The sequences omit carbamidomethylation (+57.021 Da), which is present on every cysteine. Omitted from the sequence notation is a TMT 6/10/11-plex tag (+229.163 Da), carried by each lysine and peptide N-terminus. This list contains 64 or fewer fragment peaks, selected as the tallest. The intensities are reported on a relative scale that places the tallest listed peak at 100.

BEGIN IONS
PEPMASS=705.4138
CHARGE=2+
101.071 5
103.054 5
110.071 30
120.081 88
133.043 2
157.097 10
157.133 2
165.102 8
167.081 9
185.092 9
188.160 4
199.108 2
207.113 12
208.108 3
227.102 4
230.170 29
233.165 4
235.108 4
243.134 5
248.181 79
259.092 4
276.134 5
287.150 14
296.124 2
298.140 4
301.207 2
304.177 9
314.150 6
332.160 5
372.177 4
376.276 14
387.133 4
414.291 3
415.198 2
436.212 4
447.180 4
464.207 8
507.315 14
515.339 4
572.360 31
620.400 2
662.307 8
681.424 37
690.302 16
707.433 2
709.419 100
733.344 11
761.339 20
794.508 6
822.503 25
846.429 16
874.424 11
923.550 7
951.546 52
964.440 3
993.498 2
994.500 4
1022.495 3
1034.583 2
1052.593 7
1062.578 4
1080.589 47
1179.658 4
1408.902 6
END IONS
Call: ALTGHLEEVVL
Probability correct: 99%
Runners-up: nothing close
Precursor error: +0.1 ppm
Backbone bonds with an ion: 9 of 10
Protein: Annexin A1 (ANXA1, P04083)
Protein positions: 99-109
Protein's organism: Homo sapiens
Cleavage: one end was not made by the enzyme
Residues the ladder does not order: V10-L11
Fragment assignments:
Imm-H: 110.071
intact tag: 230.170
b1: 301.207
LEE internal: 372.177
b2: 414.291
b3: 515.339
b4: 572.360
a5: 681.424
b5: 709.419
a6: 794.508
b6: 822.503
a7: 923.550
b7: 951.546
a8: 1052.593
b8-H2O: 1062.578
b8: 1080.589
b9: 1179.658

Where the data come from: Species of origin: Homo sapiens. The sample: material: esophageal biopsy; multiplexed: Barrett's esophagus, paired adjacent normal and non-Barrett's control biopsies. Digestion of the proteins employed trypsin. The spectra were recorded on Q Exactive HF-X. Processing: isotope clusters collapsed and converted to charge 1; other peaks left as measured.